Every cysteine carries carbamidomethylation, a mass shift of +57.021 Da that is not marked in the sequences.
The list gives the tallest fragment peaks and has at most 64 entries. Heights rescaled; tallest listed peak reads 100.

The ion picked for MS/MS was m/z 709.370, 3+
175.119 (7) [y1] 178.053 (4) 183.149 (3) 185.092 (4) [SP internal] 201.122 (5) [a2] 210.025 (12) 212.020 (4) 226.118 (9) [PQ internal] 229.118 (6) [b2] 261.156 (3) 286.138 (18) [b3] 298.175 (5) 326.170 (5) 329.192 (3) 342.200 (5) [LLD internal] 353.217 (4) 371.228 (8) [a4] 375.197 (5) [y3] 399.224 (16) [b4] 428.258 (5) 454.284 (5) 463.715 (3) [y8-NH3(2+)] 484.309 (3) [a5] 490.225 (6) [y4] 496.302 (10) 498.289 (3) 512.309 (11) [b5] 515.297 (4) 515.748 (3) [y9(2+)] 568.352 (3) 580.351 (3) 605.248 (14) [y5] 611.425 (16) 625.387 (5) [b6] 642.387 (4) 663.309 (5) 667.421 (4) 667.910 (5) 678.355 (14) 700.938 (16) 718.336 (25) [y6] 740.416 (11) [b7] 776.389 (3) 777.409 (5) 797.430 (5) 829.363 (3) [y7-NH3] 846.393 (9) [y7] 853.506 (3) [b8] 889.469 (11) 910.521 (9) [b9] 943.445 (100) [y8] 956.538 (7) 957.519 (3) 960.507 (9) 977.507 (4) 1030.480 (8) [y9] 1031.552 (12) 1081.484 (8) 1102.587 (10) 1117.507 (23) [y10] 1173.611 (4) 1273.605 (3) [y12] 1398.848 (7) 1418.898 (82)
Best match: IDGILLDLGVSSPQLDDAER
Confidence: 0.99
Mods: none
Molecular formula: C91H152N24O34
Calculated monoisotopic mass: 2125.0903 Da
Share of listed intensity explained: 51%
Bonds covered: 17 of 19
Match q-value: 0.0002

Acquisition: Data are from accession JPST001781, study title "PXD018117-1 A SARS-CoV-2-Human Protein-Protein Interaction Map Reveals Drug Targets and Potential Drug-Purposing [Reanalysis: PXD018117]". Proteolytic enzyme: trypsin. Spectrometer: Q Exactive Plus.